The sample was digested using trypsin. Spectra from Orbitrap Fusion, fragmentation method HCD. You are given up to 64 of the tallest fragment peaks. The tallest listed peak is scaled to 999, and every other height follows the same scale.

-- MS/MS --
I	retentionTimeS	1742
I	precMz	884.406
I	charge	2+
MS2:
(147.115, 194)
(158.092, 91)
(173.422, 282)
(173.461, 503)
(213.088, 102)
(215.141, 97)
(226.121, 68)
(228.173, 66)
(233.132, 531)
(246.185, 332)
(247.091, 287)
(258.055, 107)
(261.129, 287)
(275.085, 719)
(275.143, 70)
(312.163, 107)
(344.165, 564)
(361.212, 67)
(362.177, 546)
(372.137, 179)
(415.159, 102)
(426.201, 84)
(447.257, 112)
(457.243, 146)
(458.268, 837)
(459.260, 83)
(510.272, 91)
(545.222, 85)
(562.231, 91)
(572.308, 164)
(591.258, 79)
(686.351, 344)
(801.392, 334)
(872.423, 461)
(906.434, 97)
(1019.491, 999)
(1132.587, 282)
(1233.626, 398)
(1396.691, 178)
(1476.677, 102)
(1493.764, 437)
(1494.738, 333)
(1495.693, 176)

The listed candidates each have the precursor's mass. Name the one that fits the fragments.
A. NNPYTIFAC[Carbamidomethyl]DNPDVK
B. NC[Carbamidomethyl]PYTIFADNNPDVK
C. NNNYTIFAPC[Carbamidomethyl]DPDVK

(B)
b and y ions matched to peaks: 5 for A, 12 for B and 4 for C.

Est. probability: 99%
Annotated peaks: y1 at 147.115 | int PD at 213.088 | int TI at 215.141 | y2-H2O at 228.173 | int PY-CO at 233.132 | y2 at 246.185 | a2 at 247.091 | b2-NH3 at 258.055 | int PY at 261.129 | b2 at 275.085 | int PYT-H2O at 344.165 | y3 at 361.212 | int PYT at 362.177 | b3 at 372.137 | int ADNN at 415.159 | int NPDV at 426.201 | y4 at 458.268 | y5 at 572.308 | y6 at 686.351 | y7 at 801.392 | y8 at 872.423 | y9 at 1019.491 | y10 at 1132.587 | y11 at 1233.626 | y12 at 1396.691 | y13 at 1493.764